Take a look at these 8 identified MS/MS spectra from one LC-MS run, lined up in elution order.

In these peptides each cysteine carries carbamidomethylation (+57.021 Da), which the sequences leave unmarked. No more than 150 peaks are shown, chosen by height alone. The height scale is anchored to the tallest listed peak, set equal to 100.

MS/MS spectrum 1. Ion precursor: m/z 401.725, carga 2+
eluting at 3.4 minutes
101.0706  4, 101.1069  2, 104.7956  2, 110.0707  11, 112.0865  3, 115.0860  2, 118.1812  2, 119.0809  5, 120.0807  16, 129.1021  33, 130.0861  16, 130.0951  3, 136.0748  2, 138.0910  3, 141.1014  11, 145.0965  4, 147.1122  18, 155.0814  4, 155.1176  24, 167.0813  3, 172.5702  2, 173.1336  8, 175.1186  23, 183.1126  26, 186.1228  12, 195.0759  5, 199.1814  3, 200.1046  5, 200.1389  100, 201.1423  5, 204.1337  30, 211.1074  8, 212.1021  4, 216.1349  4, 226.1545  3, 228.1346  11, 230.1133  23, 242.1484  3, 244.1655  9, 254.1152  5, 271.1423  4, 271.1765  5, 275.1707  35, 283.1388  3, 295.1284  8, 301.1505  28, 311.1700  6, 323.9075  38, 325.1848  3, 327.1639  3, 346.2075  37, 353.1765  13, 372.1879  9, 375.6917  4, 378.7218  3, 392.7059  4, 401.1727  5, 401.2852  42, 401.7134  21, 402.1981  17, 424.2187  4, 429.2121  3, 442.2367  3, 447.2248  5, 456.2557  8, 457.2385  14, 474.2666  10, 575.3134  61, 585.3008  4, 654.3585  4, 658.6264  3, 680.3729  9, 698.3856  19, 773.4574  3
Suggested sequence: NLTQAAGK (confident)
Explained intensity: 53% | Measured neutral mass: 801.435 Da
Ion assignments: y1 at 147.1122, y2 at 204.1337, y3 at 275.1707, y4 at 346.2075, y5 at 474.2666, y6 at 575.3134, b2 at 228.1346, b4 at 457.2385, y1-18 at 129.1021, y1-17 at 130.0861, y2-18 at 186.1228, b2-17 at 211.1074, b3-18 at 311.1700, a2 at 200.1389, int. QA at 200.1046, int. TQ-18 at 212.1021, int. TQ at 230.1133, int. TQA-18 at 283.1388, int. TQA at 301.1505, int. TQAA at 372.1879, Q immonium at 101.0706, K immonium at 101.1069, a2 iso1 at 201.1423

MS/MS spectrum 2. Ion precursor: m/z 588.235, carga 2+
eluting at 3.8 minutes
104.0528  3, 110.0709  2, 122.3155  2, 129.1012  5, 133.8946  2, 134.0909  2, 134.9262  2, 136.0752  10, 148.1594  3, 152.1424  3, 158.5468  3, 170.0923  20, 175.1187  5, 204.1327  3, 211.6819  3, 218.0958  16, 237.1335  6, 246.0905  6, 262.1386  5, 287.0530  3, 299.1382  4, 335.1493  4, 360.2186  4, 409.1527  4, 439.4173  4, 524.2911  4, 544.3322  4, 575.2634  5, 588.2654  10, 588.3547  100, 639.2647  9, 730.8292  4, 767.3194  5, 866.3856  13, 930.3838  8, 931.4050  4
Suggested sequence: NMYQCQM[Oxidation]GK (confident)
Explained intensity: 30% | Measured neutral mass: 1174.455 Da
Ion assignments: y2 at 204.1327, y5 at 639.2647, y6 at 767.3194, y7 at 930.3838, b2 at 246.0905, b3 at 409.1527, y1-18 at 129.1012, y5-64 at 575.2634, y7-64 at 866.3856, a2 at 218.0958, M immonium at 104.0528, Y immonium at 136.0752

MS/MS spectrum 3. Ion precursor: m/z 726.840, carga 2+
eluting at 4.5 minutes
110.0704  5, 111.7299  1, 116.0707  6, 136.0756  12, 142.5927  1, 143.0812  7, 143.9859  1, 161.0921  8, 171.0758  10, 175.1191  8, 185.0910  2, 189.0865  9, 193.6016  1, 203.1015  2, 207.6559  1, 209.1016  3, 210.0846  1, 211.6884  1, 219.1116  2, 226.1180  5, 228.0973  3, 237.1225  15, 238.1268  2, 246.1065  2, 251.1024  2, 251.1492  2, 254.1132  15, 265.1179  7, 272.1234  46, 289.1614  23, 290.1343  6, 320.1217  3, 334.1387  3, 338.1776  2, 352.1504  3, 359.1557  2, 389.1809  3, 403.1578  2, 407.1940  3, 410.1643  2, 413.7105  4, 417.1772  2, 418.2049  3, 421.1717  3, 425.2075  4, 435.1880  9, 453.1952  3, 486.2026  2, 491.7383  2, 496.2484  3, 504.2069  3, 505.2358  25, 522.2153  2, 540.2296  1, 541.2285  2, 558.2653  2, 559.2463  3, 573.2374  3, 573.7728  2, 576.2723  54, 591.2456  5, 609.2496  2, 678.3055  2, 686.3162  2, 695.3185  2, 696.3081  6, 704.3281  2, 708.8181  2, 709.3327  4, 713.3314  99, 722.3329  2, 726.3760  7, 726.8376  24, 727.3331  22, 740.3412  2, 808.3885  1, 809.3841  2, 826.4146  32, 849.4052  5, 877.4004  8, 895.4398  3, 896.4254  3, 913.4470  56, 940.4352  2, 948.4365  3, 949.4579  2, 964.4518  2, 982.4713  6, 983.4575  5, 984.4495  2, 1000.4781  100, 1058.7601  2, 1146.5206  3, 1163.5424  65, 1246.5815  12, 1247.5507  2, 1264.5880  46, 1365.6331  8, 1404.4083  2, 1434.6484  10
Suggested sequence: STTYSSLHASENR (confident)
Explained intensity: 85% | Measured neutral mass: 1451.665 Da
Ion assignments: y1 at 175.1191, y2 at 289.1614, y3 at 418.2049, y4 at 505.2358, y5 at 576.2723, y6 at 713.3314, y7 at 826.4146, y7^2 at 413.7105, y8 at 913.4470, y9 at 1000.4781, y10 at 1163.5424, y11 at 1264.5880, y12 at 1365.6331, b2 at 189.0865, b3 at 290.1343, b4 at 453.1952, b5 at 540.2296, b7 at 740.3412, b8 at 877.4004, b9 at 948.4365, y5-18 at 558.2653, y5-17 at 559.2463, y6-18 at 695.3185, y6-17 at 696.3081, y7-17 at 809.3841, y8-18 at 895.4398, y8-17 at 896.4254, y9-18 at 982.4713, y9-17 at 983.4575, y9-18^2 at 491.7383, y11-18 at 1246.5815, b2-18 at 171.0758, b3-18 at 272.1234, b4-18 at 435.1880, b5-18 at 522.2153, b6-18 at 609.2496, b7-18 at 722.3329, a2 at 161.0921, a8 at 849.4052, parent^2 at 726.8376, int. TT-18 at 185.0910, int. TT at 203.1015, int. HA at 209.1016, int. TY-28 at 237.1225, int. YS at 251.1024, int. LH at 251.1492, int. TY at 265.1179, int. TYS-18 at 334.1387, int. TYS at 352.1504, H immonium at 110.0704, Y immonium at 136.0756, int. TY-28 iso1 at 238.1268, parent^2 iso1 at 727.3331

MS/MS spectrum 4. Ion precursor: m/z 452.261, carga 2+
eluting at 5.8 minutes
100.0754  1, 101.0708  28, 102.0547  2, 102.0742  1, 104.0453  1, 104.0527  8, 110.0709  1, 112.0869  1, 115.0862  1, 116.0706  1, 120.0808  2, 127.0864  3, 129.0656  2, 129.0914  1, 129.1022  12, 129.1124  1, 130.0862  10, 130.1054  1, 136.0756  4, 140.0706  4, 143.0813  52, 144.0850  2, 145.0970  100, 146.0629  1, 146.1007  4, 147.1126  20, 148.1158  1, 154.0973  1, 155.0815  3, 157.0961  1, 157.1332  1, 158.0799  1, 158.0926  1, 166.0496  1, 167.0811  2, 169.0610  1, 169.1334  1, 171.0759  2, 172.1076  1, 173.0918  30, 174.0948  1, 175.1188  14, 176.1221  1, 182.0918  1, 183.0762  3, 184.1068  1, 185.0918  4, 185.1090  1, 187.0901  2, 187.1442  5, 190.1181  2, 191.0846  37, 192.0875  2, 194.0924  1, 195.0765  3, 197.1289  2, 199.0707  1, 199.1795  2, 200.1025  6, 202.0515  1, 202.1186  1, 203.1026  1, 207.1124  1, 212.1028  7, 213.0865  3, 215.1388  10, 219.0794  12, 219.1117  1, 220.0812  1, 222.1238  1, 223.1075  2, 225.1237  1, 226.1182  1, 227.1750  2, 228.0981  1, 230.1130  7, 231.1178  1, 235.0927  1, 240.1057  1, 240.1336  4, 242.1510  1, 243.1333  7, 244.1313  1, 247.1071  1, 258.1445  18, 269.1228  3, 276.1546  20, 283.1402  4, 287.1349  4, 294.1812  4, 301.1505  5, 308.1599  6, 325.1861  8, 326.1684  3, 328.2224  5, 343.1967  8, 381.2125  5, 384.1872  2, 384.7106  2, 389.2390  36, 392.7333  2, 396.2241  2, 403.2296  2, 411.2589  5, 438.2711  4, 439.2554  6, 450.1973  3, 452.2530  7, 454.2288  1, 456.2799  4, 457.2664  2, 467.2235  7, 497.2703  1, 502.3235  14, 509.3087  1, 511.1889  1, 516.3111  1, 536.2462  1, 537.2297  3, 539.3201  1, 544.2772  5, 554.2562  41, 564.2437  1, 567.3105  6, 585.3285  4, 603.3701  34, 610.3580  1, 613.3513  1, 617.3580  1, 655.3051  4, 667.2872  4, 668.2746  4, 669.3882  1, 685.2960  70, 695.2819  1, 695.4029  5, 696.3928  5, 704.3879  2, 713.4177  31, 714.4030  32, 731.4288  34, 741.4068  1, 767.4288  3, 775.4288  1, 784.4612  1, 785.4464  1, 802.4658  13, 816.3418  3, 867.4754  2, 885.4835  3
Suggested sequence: TAQTILEK (confident)
Explained intensity: 56% | Measured neutral mass: 902.507 Da
Ion assignments: y1 at 147.1126, y2 at 276.1546, y3 at 389.2390, y4 at 502.3235, y5 at 603.3701, y6 at 731.4288, y7 at 802.4658, b2 at 173.0918, b3 at 301.1505, y1-18 at 129.1022, y1-17 at 130.0862, y2-18 at 258.1445, y6-18 at 713.4177, y6-17 at 714.4030, y7-18 at 784.4612, y7-17 at 785.4464, y7-18^2 at 392.7333, b2-18 at 155.0815, b3-18 at 283.1402, b4-18 at 384.1872, b5-18 at 497.2703, b6-18 at 610.3580, a2 at 145.0970, int. AQ-28 at 172.1076, int. TI-28 at 187.1442, int. TI-18 at 197.1289, int. IL-28 at 199.1795, int. AQ at 200.1025, int. QT-28 at 202.1186, int. QT-18 at 212.1028, int. TI at 215.1388, int. LE-18 at 225.1237, int. IL at 227.1750, int. QT at 230.1130, int. LE at 243.1333, int. QTI-18 at 325.1861, int. TIL at 328.2224, int. QTI at 343.1967, int. QTIL at 456.2799, int. TILE at 457.2664, Q immonium at 101.0708, E immonium at 102.0547, Q immonium iso1 at 102.0742, y1-18 iso1 at 130.1054, a2 iso1 at 146.1007, y1 iso1 at 148.1158, b2 iso1 at 174.0948, int. QT iso1 at 231.1178

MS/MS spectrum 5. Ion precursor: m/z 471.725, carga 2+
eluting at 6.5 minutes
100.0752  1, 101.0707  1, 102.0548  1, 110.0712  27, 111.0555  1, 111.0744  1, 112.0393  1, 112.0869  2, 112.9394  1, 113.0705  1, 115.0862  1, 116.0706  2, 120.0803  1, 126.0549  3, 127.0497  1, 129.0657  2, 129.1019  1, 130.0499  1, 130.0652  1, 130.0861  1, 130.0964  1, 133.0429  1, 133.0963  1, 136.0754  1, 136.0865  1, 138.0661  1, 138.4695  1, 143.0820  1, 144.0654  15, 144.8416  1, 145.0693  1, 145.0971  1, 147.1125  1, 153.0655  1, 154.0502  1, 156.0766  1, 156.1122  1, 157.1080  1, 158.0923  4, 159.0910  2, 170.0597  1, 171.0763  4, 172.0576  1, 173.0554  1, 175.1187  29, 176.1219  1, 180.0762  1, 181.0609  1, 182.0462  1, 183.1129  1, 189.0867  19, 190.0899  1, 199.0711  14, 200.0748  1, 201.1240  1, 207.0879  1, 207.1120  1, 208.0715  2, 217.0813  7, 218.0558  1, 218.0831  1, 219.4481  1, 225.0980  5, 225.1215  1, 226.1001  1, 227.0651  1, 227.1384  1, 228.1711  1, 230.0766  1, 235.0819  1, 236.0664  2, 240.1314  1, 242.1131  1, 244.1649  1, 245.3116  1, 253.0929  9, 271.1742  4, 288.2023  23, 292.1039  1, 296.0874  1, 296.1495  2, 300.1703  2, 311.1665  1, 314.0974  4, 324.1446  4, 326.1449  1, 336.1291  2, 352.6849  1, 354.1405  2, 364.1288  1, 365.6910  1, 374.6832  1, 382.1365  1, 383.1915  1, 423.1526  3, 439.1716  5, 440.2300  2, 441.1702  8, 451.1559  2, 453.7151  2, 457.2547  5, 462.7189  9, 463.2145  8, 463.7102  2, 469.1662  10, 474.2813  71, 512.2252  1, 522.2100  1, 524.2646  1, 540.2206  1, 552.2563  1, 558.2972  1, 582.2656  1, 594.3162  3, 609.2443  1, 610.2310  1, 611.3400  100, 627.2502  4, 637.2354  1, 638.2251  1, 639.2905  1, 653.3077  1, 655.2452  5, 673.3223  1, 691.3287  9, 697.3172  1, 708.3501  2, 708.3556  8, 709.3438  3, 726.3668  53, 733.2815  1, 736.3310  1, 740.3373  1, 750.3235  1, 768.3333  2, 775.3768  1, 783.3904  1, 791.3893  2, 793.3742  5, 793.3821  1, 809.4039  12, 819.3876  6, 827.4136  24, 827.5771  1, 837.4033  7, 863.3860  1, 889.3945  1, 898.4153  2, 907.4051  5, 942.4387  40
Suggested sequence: DTDHWLR (confident)
Explained intensity: 81% | Measured neutral mass: 941.435 Da
Ion assignments: y1 at 175.1187, y2 at 288.2023, y3 at 474.2813, y4 at 611.3400, y5 at 726.3668, y6 at 827.4136, b2 at 217.0813, b4 at 469.1662, b5 at 655.2452, b6 at 768.3333, y1-18 at 157.1080, y1-17 at 158.0923, y2-17 at 271.1742, y3-17 at 457.2547, y4-17 at 594.3162, y5-18 at 708.3556, y5-17 at 709.3438, y6-18 at 809.4039, b2-18 at 199.0711, b3-18 at 314.0974, b4-18 at 451.1559, b5-18 at 637.2354, b6-18 at 750.3235, a2 at 189.0867, a4 at 441.1702, a5 at 627.2502, a6 at 740.3373, parent-18^2 at 462.7189, parent-17^2 at 463.2145, parent at 942.4387, int. DH-28 at 225.0980, int. DH at 253.0929, int. HW-28 at 296.1495, int. WL at 300.1703, int. HW at 324.1446, int. TDH-18 at 336.1291, int. TDH at 354.1405, int. DHW at 439.1716, int. TDHW at 540.2206, int. DHWL at 552.2563, H immonium at 110.0712, R-17 immonium at 112.0869, W immonium at 159.0910, H immonium iso1 at 111.0744, y1 iso1 at 176.1219, a2 iso1 at 190.0899, b2-18 iso1 at 200.0748, b2 iso1 at 218.0831, int. DH-28 iso1 at 226.1001

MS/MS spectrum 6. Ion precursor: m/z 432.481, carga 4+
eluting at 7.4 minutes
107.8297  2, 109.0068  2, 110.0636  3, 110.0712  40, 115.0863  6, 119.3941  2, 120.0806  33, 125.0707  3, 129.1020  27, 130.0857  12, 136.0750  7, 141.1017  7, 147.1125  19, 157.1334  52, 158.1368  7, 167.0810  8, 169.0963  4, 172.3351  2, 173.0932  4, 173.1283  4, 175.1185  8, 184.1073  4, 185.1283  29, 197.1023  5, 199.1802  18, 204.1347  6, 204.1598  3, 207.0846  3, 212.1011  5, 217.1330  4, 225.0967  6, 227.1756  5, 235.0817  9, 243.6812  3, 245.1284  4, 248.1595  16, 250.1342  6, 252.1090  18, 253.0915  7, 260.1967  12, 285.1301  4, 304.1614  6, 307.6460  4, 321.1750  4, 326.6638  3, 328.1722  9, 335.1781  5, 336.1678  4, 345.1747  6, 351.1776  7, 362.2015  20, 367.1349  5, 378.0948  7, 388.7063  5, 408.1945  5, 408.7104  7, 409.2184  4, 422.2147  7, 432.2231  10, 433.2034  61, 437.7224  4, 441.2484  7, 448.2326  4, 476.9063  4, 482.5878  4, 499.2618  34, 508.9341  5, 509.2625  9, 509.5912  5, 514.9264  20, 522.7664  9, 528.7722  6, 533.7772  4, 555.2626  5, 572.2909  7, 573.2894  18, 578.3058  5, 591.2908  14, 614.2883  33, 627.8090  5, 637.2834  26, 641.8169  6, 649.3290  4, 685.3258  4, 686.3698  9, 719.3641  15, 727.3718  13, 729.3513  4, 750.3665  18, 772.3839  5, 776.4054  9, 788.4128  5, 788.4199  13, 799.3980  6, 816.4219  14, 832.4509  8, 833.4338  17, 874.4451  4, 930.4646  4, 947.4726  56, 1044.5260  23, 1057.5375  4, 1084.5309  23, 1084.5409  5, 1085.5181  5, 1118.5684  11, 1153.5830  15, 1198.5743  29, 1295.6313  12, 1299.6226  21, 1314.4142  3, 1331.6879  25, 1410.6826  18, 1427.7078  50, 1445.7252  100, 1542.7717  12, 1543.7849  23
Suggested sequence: IAPNGRPFFIDHNTK (confident)
Explained intensity: 46% | Measured neutral mass: 1725.895 Da
Ion assignments: y1 at 147.1125, y2 at 248.1595, y3 at 362.2015, y4 at 499.2618, y4^2 at 250.1342, y5 at 614.2883, y5^2 at 307.6460, y6 at 727.3718, y7 at 874.4451, y7^2 at 437.7224, y9 at 1118.5684, y11 at 1331.6879, y12 at 1445.7252, y12^3 at 482.5878, y13 at 1542.7717, y13^3 at 514.9264, b2 at 185.1283, y1-18 at 129.1020, y1-17 at 130.0857, y3-17 at 345.1747, y3-17^2 at 173.0932, y12-18 at 1427.7078, a2 at 157.1334, int. AP-28 at 141.1017, int. AP at 169.0963, int. PN-28 at 184.1073, int. PN at 212.1011, int. PF-28 at 217.1330, int. DH-28 at 225.0967, int. PF at 245.1284, int. HN at 252.1090, int. DH at 253.0915, int. NGR at 328.1722, int. DHN at 367.1349, H immonium at 110.0712, F immonium at 120.0806, a2 iso1 at 158.1368

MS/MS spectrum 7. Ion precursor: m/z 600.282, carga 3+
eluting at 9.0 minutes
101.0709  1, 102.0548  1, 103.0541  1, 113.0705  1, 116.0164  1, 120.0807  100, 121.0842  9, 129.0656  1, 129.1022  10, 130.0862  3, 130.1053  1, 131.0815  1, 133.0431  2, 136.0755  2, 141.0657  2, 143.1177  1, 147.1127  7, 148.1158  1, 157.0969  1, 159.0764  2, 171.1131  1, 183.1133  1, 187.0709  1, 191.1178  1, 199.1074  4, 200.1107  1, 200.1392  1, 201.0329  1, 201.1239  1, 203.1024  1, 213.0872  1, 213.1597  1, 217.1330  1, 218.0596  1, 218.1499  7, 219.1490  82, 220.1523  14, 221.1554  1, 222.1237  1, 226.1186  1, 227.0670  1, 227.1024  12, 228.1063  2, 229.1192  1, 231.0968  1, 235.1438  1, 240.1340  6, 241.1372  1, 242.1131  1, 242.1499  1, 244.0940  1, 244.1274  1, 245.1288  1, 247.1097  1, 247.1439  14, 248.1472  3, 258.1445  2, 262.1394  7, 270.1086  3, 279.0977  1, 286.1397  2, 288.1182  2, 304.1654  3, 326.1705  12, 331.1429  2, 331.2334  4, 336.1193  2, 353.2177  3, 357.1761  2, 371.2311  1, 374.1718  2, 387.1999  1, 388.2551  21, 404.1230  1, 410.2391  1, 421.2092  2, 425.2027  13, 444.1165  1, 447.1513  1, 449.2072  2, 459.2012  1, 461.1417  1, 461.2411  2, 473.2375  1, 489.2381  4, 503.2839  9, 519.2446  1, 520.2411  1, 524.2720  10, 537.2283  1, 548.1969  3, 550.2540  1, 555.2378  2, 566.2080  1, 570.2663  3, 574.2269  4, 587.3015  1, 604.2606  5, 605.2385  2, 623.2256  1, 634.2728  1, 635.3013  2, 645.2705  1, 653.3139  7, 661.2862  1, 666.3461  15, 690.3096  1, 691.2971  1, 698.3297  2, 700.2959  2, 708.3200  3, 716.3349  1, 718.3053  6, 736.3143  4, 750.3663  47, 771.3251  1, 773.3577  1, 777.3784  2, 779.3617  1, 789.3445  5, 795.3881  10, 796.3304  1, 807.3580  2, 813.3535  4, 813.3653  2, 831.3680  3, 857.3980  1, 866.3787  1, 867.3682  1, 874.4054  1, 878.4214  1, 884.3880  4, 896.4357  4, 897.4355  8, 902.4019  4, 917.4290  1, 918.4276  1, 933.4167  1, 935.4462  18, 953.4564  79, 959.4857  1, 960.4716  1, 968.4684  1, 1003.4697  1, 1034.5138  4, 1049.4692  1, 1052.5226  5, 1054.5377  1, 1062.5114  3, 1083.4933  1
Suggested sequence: EKLGCQDAFPEVYDK (confident)
Explained intensity: 41% | Measured neutral mass: 1797.824 Da
Ion assignments: y1 at 147.1127, y2 at 262.1394, y3 at 425.2027, y4 at 524.2720, y5 at 653.3139, y6 at 750.3663, y7 at 897.4355, y8 at 968.4684, y9 at 1083.4933, b2 at 258.1445, b3 at 371.2311, b6 at 716.3349, b7 at 831.3680, b8 at 902.4019, b9 at 1049.4692, y1-18 at 129.1022, y1-17 at 130.0862, y2-18 at 244.1274, y5-18 at 635.3013, b2-18 at 240.1340, b3-18 at 353.2177, b4-18 at 410.2391, b5-18 at 570.2663, b6-18 at 698.3297, b7-18 at 813.3535, b8-18 at 884.3880, a1 at 102.0548, a8 at 874.4054, int. PEV at 326.1705, int. LGC at 331.1429, int. FPE at 374.1718, int. CQD at 404.1230, int. LGCQ at 459.2012, int. GCQD at 461.1417, int. FPEV at 473.2375, int. PEVYD at 604.2606, Q immonium at 101.0709, F immonium at 120.0807, C(cam) immonium at 133.0431, Y immonium at 136.0755, F immonium iso1 at 121.0842, y1-18 iso1 at 130.1053, y1 iso1 at 148.1158, b2-18 iso1 at 241.1372

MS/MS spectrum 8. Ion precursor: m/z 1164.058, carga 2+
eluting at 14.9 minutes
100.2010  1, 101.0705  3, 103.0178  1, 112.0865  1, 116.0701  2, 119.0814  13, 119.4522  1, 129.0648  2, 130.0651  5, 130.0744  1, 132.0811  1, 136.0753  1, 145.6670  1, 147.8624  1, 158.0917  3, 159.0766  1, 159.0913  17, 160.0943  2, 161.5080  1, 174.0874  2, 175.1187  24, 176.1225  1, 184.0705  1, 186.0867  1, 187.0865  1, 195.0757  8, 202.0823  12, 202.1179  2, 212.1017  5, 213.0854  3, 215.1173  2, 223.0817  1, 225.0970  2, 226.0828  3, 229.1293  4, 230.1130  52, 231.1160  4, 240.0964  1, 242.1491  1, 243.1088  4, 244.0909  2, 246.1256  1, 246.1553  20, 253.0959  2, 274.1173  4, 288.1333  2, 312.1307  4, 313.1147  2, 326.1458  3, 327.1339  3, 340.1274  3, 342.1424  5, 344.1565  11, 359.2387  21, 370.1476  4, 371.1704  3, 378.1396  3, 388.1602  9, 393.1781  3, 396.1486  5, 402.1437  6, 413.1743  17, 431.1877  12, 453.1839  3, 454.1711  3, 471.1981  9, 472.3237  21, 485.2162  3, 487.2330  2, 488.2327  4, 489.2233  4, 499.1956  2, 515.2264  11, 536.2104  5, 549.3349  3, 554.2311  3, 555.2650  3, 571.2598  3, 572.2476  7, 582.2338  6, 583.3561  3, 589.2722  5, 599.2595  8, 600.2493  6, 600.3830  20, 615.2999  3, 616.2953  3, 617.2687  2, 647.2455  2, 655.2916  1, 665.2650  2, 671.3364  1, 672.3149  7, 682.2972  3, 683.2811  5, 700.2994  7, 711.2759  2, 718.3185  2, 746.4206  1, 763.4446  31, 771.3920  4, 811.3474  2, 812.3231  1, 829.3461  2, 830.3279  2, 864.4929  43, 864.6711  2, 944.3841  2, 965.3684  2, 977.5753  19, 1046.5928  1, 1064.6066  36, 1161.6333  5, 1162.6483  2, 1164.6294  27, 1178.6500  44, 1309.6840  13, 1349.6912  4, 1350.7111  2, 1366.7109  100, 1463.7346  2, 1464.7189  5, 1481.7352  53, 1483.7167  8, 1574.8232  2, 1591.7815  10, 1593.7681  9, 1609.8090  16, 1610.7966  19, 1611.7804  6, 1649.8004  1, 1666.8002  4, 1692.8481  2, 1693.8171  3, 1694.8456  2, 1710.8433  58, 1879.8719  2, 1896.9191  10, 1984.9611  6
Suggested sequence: TQNSWTQDGMNSLTYQLLAR (confident)
Explained intensity: 73% | Measured neutral mass: 2326.101 Da
Ion assignments: y1 at 175.1187, y2 at 246.1553, y3 at 359.2387, y4 at 472.3237, y5 at 600.3830, y6 at 763.4446, y7 at 864.4929, y8 at 977.5753, y9 at 1064.6066, y10 at 1178.6500, y11 at 1309.6840, y12 at 1366.7109, y13 at 1481.7352, y14 at 1609.8090, y15 at 1710.8433, y16 at 1896.9191, b2 at 230.1130, b3 at 344.1565, b4 at 431.1877, b5 at 617.2687, b6 at 718.3185, y1-17 at 158.0917, y2-17 at 229.1293, y5-17 at 583.3561, y6-17 at 746.4206, y9-18 at 1046.5928, y10-17 at 1161.6333, y12-17 at 1349.6912, y13-18 at 1463.7346, y13-17 at 1464.7189, y14-18 at 1591.7815, y15-18 at 1692.8481, y15-17 at 1693.8171, b2-18 at 212.1017, b2-17 at 213.0854, b3-18 at 326.1458, b4-18 at 413.1743, b5-18 at 599.2595, b6-18 at 700.2994, b7-17 at 829.3461, a2 at 202.1179, a5 at 589.2722, int. NS-28 at 174.0874, int. NS-18 at 184.0705, int. NS at 202.0823, int. QL at 242.1491, int. QN at 243.1088, int. QD at 244.0909, int. SW at 274.1173, int. WT at 288.1333, int. NSW-18 at 370.1476, int. NSW at 388.1602, int. TYQ at 393.1781, Q immonium at 101.0705, R-17 immonium at 112.0865, Y immonium at 136.0753, W immonium at 159.0913, W immonium iso1 at 160.0943, y1 iso1 at 176.1225, b2 iso1 at 231.1160

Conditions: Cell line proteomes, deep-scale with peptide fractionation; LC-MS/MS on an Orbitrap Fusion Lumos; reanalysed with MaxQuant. The sample was digested using trypsin. Measurements were performed with Orbitrap Fusion Lumos as the instrument.